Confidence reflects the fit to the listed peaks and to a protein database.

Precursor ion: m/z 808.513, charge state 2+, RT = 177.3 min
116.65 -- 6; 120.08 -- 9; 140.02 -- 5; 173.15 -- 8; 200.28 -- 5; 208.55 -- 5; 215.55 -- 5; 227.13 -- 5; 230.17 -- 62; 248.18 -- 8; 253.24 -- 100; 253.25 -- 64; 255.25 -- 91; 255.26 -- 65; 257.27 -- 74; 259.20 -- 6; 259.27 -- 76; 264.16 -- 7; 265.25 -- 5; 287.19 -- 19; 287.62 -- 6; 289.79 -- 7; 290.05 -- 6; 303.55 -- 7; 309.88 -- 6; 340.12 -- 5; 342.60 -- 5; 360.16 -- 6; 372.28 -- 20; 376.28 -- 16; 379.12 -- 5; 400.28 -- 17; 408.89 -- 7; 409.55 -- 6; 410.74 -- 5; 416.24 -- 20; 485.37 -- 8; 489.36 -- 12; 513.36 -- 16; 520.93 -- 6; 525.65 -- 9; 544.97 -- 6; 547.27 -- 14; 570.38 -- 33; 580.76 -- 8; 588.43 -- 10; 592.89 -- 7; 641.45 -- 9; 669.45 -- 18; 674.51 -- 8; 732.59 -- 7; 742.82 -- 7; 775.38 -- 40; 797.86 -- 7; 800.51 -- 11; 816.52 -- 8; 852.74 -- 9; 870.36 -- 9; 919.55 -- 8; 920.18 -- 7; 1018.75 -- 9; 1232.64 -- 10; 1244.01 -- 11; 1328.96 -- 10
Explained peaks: y(1) +K[+229.1629] 376.28; y(2) +L 489.36; y(3) +V 588.43; y(5) +PD 800.51; b(1) +[+229.1629]-G 287.19; b(2) +I 400.28; b(3) +L 513.36; b(4) +G 570.38; b(5) +V 669.45; b(6) +F 816.52; a(1) 259.20; a(2) 372.28; a(3) 485.37; a(5) 641.45; imm F 120.08; cleaved tag 230.17
Peptide call: [+229.1629]-GILGVFPDVLK[+229.1629], confident
Modified residues: a TMT 6/10/11-plex tag on the N-terminus and a TMT 6/10/11-plex tag on K11
Molecular formula: C72[13C]8H132N14[15N]2O18
Protein: Sorting nexin-9/18/33 (MGAL_10B025946, A0A8B6FJP1)
Location: 473-483
Precursor neutral mass: 1615.011 Da

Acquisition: The sample derives from Mytilus galloprovincialis. Recorded for this sample: material: oocytes; multiplexed conditions: seawater control, DMSO 1.5 M, ethylene glycol 1.5 M, each cryoprotectant with flash freezing or monitored slow freezing; fraction: 7. The enzyme used for digestion was trypsin. Spectra were acquired on LTQ Orbitrap Elite.